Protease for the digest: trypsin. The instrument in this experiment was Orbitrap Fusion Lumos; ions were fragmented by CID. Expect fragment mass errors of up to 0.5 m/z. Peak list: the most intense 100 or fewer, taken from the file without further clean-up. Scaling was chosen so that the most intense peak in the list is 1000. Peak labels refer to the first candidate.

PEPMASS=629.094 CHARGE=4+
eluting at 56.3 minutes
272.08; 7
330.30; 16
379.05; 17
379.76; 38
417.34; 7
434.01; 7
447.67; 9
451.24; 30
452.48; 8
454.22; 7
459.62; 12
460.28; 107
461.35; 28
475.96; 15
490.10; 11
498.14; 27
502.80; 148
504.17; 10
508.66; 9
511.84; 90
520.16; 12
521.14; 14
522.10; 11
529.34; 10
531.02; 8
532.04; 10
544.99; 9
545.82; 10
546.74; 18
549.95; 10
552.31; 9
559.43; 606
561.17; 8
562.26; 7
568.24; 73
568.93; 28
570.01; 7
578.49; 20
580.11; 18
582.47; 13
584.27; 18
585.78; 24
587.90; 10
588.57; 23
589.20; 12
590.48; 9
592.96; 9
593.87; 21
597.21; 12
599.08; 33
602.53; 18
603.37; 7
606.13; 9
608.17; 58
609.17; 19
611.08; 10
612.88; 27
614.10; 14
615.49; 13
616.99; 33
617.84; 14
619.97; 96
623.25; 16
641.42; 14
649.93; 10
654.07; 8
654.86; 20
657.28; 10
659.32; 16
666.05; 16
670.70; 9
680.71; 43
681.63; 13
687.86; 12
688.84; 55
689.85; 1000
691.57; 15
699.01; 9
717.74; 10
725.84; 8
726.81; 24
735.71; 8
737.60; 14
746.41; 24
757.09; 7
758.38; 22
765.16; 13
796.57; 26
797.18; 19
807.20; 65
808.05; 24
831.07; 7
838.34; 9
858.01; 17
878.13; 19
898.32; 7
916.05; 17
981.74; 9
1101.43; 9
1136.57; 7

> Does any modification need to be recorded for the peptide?
Affirmative: a TMTpro tag on the N-terminus and a TMTpro tag on K16.

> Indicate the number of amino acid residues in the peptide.
The peptide is 16 residues long.

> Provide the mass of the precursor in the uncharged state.
Take the m/z, subtract 1.00728, multiply what remains by 4, and you get 2512.347 Da.

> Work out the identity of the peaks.
689.85 → y9^2
559.43 → b7-H2O^2
502.80 → b6-H2O^2
460.28 → y9^3
511.84 → b6^2
616.99 → b8^2
451.24 → y1
498.14 → y10^3
746.41 → y10^2
758.38 → b4

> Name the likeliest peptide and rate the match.
(+304.21)-EPQVYTLPPSREEMTK(+304.21)
Confidence: confident

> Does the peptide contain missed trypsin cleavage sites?
Uncut after R11; total 1.

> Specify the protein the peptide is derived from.
Immunoglobulin heavy constant gamma 2 (IGHG2, P01859), residues 224 to 239; the same sequence is also encoded elsewhere (other genes: 1).